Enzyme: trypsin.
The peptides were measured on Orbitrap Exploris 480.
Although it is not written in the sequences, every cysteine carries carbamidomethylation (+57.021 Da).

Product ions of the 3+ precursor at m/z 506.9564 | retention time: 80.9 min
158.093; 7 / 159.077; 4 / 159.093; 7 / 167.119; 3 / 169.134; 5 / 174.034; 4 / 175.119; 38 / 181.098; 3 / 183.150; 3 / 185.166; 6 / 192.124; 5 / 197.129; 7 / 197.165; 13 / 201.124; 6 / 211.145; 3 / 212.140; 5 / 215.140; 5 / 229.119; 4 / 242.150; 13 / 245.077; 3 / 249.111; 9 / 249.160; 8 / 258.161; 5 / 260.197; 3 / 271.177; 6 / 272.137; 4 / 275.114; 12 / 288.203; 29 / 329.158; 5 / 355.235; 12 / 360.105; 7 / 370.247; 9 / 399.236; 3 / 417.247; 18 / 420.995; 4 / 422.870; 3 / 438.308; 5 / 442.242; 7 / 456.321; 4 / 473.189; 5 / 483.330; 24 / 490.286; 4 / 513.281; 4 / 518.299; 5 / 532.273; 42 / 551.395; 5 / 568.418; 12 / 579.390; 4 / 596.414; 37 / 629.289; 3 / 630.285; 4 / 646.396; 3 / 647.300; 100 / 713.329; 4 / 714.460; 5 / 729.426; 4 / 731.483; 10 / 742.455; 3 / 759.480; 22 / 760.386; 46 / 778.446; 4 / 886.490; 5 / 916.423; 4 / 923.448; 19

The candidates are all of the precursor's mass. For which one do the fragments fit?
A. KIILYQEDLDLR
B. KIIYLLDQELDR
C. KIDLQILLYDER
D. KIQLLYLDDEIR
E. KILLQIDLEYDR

D, peptide KIQLLYLDDEIR. Matched ions (b and y): 4 for A, 2 for B, 1 for C, 11 for D and 3 for E.

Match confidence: 0.99
Fragment annotation: 175.119 y1, 288.203 y2, 417.247 y3, 532.273 y4, 647.300 y5, 760.386 y6, 923.448 y7, 370.247 b3, 483.330 b4, 596.414 b5, 759.480 b6, 158.093 y1-17, 271.177 y2-17, 399.236 y3-18, 629.289 y5-18, 579.390 b5-17, 742.455 b6-17, 568.418 a5, 731.483 a6, 201.124 LD-28 internal, 229.119 LD internal, 242.150 IQ internal, 245.077 DE internal, 355.235 IQL internal, 360.105 DDE internal, 473.189 LDDE internal, 518.299 QLLY internal